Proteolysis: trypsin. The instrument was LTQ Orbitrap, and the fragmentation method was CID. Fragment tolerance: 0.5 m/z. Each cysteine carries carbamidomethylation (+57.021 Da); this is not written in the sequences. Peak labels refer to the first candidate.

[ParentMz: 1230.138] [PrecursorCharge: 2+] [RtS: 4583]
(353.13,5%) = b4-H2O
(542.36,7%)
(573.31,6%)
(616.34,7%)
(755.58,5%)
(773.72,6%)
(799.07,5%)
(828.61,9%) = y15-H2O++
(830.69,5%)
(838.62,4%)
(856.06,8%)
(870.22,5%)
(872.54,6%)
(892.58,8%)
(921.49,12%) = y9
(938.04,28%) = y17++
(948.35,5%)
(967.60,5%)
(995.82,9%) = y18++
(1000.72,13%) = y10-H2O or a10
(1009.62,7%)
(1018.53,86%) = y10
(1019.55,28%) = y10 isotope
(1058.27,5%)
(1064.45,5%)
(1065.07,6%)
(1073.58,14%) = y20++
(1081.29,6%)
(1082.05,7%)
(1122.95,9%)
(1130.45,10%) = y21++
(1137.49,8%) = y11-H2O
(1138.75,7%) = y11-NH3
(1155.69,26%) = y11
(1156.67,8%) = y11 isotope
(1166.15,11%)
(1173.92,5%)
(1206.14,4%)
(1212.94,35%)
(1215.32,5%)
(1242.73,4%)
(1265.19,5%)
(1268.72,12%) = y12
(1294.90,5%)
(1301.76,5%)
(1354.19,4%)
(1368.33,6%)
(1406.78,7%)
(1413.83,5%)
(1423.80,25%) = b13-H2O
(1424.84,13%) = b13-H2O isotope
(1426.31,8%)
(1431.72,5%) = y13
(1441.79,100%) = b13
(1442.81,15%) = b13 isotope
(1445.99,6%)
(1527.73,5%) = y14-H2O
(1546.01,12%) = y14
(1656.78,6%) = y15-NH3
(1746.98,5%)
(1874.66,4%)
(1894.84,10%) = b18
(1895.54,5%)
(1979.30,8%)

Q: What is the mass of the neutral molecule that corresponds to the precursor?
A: A neutral mass of 2458.261 Da follows from (m/z − 1.00728) × 2.

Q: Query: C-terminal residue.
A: Residue: lysine (K).

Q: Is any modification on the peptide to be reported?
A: None to report.

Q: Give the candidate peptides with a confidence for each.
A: LSIGVDSNQNYLHPGSVLTSMVK - 99%

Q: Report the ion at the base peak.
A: The annotation at m/z 1441.79 is b13, which stands for the first 13 residues (LSIGVDSNQNYLH), charge 1+.

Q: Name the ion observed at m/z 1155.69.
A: Peak m/z 1155.69 -> y11: the last 11 residues (HPGSVLTSMVK), charge 1+.

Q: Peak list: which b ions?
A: b13 and b18.